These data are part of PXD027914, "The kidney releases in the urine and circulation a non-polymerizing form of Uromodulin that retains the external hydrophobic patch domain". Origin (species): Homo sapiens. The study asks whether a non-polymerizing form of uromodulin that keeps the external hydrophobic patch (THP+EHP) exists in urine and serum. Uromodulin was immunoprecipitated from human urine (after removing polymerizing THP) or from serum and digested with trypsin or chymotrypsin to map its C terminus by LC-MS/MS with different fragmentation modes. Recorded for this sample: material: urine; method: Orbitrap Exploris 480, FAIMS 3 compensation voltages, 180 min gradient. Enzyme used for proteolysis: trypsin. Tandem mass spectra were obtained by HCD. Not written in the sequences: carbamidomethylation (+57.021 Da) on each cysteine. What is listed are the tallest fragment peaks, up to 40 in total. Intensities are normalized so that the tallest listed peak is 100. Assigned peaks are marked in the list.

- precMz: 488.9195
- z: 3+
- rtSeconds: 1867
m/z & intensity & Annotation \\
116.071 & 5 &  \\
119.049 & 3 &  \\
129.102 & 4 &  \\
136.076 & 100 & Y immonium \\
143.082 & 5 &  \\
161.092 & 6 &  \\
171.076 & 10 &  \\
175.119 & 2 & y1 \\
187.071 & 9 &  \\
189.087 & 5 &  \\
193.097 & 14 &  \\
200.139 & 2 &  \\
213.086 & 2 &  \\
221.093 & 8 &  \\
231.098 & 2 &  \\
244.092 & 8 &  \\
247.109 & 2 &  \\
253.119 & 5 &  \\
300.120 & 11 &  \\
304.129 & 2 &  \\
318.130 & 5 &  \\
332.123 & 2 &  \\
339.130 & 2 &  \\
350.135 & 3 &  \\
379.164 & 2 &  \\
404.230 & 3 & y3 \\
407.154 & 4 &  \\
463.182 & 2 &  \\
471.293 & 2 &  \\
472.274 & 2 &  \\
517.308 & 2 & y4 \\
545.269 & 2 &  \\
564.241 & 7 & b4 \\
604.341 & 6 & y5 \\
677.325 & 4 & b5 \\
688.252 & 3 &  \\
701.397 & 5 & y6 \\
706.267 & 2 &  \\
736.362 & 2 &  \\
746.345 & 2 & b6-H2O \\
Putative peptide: YREDLSPSITQR
Match probability: 99%
Elemental formula: C62H101N19O22; Theoretical neutral mass: 1463.7369 Da; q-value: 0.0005; Protein match: Nidogen-1 (NID1, P14543); Residues: 122-133; Taxon: Homo sapiens; Observed mass: 1463.737 Da; Order not shown by the fragments: Y1-D4, T10-Q11